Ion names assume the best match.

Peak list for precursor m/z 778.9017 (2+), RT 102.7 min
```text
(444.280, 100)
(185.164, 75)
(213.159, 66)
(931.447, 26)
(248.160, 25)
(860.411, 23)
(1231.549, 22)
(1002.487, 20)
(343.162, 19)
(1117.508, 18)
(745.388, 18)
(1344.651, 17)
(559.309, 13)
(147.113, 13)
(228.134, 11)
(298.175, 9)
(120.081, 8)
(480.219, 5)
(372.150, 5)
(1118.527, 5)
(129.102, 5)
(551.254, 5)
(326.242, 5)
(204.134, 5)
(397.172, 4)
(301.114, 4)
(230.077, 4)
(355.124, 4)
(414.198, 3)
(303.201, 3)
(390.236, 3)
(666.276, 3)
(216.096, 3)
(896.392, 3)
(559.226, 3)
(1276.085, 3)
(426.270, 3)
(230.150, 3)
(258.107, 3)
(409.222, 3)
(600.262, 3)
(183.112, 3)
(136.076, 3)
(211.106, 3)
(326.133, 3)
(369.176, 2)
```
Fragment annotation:
mz,ion
147.113,y1 +K
248.160,y2 +T
444.280,y4 +PV
559.309,y5 +D
745.388,y6 +W
860.411,y7 +D
931.447,y8 +A
1002.487,y9 +A
1117.508,y10 +D
1231.549,y11 +N
1344.651,y12 +L
213.159,b2 +LV
326.242,b3 +L
129.102,y1-H2O
230.150,y2-H2O
426.270,y4-H2O
185.164,a2
228.134,internal LN
230.077,internal ND
258.107,internal DAA
298.175,internal PVT
301.114,internal NDA
343.162,internal LND
372.150,internal NDAA
414.198,internal LNDA
Ranking:
  LVLNDAADWDPVTK (0.99)
Modified residues: none | Molecular formula: C70H109N17O23 | Monoisotopic mass: 1555.7882 Da | Precursor mass error: +0.4 ppm | Share of listed intensity explained: 87% | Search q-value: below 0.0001 | Protein: Plant heme peroxidase family profile domain-containing protein (CHLRE_05g233900v5, A8JG56) | Protein positions: 108-121 | Precursor neutral mass: 1555.789 Da

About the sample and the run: The sample was sourced from Chlamydomonas reinhardtii. The sample: material: soluble secretome of mating gametes; extract: SDS-PAGE gel slice, tryptic digest. Enzyme: trypsin. Instrument: Orbitrap Fusion.